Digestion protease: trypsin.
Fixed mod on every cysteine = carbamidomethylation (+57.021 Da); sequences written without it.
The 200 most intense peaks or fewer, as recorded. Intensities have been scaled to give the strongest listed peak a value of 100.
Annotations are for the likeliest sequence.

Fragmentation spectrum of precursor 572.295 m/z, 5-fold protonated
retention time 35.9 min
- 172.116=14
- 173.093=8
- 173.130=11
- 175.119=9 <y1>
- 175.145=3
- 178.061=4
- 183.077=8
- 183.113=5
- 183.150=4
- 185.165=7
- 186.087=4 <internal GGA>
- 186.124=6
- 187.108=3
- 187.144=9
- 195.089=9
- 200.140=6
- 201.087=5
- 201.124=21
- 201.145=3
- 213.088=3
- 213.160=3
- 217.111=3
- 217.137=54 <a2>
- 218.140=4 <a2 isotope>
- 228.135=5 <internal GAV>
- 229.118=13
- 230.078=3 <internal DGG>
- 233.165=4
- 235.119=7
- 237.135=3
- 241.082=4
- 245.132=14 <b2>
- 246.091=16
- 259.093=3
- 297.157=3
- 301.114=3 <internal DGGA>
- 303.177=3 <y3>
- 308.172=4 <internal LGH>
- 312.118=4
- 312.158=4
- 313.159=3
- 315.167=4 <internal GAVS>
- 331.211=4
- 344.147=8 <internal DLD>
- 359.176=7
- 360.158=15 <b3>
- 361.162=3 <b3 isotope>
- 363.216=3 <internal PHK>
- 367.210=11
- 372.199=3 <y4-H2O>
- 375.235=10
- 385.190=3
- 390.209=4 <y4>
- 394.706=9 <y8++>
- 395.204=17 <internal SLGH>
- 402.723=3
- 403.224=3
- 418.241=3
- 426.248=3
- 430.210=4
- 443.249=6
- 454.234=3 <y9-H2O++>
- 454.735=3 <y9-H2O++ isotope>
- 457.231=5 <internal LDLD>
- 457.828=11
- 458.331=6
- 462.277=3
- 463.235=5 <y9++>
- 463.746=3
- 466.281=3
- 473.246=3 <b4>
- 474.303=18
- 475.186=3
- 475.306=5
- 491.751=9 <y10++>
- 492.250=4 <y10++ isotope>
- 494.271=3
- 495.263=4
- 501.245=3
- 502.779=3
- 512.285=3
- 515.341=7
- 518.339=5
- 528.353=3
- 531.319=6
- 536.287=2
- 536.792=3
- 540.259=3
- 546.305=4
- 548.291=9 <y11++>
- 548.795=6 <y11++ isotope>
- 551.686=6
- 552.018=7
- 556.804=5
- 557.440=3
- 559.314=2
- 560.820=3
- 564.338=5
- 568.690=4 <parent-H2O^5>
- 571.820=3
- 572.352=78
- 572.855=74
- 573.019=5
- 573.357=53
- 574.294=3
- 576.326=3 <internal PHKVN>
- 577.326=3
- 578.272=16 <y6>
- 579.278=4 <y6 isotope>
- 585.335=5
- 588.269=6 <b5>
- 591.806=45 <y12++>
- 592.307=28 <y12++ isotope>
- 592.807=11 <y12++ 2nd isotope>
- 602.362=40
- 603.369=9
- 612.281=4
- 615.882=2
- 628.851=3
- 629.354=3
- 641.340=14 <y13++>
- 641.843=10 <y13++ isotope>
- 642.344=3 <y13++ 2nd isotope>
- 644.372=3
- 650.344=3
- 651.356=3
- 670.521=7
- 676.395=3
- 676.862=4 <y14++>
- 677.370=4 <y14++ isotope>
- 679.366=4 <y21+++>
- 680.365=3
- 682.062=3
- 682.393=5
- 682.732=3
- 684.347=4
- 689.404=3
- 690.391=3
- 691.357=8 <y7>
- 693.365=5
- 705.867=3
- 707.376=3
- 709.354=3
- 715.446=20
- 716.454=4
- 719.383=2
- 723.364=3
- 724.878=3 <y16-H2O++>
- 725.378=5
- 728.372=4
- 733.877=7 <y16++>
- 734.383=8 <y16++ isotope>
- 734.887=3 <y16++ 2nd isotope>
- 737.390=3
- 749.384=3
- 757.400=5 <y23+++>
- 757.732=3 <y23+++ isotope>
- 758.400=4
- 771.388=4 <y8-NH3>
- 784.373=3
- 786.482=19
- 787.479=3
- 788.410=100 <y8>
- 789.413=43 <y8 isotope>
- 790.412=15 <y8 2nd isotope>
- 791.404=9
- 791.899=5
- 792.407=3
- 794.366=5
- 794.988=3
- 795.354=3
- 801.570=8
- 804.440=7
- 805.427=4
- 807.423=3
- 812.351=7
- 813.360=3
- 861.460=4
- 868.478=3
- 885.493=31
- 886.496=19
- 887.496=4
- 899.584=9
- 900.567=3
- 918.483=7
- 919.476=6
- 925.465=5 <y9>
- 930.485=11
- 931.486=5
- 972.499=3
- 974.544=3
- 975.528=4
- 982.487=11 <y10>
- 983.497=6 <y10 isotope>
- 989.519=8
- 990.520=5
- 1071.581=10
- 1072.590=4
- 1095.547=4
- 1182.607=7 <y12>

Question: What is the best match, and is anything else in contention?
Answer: {"MLDLDPHKVNIDGGAVSLGHPIGMSGAR": 0.99}

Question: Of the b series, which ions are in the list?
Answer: b2, b3, b4 and b5.

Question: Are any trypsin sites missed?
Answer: 1 skipped, after K8.